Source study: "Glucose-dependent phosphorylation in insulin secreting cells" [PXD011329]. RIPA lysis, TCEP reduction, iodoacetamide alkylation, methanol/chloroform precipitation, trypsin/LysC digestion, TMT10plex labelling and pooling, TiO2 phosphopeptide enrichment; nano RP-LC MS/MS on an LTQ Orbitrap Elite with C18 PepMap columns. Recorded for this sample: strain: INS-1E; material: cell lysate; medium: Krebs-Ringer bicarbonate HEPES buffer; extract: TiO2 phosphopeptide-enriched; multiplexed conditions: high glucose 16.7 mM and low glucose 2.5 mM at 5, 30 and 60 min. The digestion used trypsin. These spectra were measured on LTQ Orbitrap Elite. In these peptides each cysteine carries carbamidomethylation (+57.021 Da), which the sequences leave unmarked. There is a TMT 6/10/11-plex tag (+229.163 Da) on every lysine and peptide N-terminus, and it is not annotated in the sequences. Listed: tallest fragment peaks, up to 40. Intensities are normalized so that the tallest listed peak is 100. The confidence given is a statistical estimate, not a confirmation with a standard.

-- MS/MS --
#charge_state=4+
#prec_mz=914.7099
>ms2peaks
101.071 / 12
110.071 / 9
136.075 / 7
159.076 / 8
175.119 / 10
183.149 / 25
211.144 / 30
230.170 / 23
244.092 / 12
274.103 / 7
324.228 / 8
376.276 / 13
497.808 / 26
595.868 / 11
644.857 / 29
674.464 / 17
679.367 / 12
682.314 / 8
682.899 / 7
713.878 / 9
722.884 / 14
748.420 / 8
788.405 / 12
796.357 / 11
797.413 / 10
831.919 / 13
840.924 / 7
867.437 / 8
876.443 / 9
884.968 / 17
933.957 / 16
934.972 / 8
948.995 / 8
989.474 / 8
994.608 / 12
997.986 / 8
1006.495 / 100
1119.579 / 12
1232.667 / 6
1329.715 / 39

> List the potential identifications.
  SKPPGS(+79.97)PVSSMSADQASSSPLLPLNSGEFSR (secure, 98%)

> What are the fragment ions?
| m/z | ion |
|---|---|
| 101.071 | Q immonium |
| 159.076 | internal-SA |
| 175.119 | y(1) |
| 183.149 | internal-PL-CO |
| 211.144 | internal-PL |
| 230.170 | cleaved tag |
| 244.092 | internal-DQ |
| 274.103 | internal-SAD |
| 324.228 | internal-PLL |
| 497.808 | b(6)-H3PO4++ |
| 595.868 | b(8)-H3PO4++ |
| 644.857 | b(8)++ |
| 674.464 | b(2) |
| 679.367 | b(9)-H2O++ |
| 682.314 | y(6) |
| 682.899 | b(10)-H3PO4++ |
| 722.884 | b(10)-H2O++ |
| 748.420 | b(11)-H3PO4++ |
| 788.405 | b(11)-H2O++ |
| 796.357 | y(7) |
| 797.413 | b(11)++ |
| 831.919 | b(12)-H2O++ |
| 840.924 | b(12)++ |
| 867.437 | b(13)-H2O++ |
| 876.443 | b(13)++ |
| 884.968 | b(14)-H3PO4++ |
| 933.957 | b(14)++ |
| 948.995 | b(15)-H3PO4++ |
| 989.474 | y(9)-NH3 |
| 994.608 | b(6)-H3PO4 |
| 997.986 | b(15)++ |
| 1006.495 | y(9) |
| 1119.579 | y(10) |
| 1232.667 | y(11) |
| 1329.715 | y(12) |